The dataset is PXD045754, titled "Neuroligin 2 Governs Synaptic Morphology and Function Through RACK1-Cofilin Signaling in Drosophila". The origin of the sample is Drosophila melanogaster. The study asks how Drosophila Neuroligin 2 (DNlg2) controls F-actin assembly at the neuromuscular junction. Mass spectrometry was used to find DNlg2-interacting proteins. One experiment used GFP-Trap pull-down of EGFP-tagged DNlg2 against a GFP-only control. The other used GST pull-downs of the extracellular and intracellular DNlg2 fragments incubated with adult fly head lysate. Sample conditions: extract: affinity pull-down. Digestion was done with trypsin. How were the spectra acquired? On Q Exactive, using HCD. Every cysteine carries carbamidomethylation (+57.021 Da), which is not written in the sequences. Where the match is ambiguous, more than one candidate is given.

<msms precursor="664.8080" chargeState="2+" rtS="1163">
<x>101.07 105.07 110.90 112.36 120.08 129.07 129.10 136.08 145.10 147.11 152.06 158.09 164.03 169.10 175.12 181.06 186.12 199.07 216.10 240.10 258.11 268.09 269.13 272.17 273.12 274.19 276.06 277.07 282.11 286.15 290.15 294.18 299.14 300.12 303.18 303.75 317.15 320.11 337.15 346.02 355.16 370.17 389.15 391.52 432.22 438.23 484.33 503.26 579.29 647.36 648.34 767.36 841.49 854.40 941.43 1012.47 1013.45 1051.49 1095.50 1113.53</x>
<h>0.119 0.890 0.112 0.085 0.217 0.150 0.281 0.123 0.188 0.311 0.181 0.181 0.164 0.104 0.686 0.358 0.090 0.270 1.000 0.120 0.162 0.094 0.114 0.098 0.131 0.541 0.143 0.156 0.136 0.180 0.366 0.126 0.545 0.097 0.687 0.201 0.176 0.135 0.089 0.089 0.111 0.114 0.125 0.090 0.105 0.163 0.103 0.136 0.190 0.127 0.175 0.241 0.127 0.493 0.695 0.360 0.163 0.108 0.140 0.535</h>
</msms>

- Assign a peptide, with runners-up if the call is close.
  1. SQTASSTSFEQR | high, 99%

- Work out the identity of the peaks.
  101.07 → imm. Q
120.08 → imm. F
158.09 → y1-NH3
175.12 → y1
199.07 → b2-NH3
216.10 → b2
240.10 → internal-EQ-H2O
258.11 → internal-EQ
286.15 → y2-NH3
299.14 → b3-H2O
300.12 → b3-NH3
303.18 → y2
317.15 → b3
370.17 → b4-H2O
432.22 → y3
579.29 → y4
767.36 → y6
854.40 → y7
941.43 → y8
1012.47 → y9
1095.50 → y10-H2O
1113.53 → y10

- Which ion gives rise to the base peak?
  At m/z 216.10: b2, corresponding to the first 2 residues (SQ), charge 1+.

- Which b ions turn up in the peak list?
  b2 and b3.

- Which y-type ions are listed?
  y1, y2, y3, y4, y6, y7, y8, y9 and y10.

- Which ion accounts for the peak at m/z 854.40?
  m/z 854.40 is assigned as y7, that is, the last 7 residues (STSFEQR), charge 1+.